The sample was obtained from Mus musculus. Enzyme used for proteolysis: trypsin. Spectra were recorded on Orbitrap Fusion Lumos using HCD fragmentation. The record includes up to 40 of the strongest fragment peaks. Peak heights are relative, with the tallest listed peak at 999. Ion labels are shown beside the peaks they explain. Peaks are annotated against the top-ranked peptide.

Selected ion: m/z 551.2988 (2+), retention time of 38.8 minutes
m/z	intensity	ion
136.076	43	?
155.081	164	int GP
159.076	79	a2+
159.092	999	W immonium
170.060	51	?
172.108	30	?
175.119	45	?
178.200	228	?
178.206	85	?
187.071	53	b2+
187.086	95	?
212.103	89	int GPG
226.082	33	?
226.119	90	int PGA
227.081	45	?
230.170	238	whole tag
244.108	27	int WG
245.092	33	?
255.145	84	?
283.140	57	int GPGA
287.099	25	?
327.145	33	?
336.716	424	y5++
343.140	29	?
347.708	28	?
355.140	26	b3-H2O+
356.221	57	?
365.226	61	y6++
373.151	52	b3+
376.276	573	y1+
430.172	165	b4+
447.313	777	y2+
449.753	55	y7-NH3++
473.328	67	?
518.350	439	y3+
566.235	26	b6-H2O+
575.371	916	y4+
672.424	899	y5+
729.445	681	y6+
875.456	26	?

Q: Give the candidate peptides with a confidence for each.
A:
1) DAWGPGAAK(+229.16) [very high, 99%]

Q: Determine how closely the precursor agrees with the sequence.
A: Calc. m/z 551.2982, error +1.2 ppm.

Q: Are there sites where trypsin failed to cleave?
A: Missed cleavages: none.

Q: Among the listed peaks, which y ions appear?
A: y1, y2, y3, y4, y5 and y6.

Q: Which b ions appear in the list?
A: b2, b3 and b4.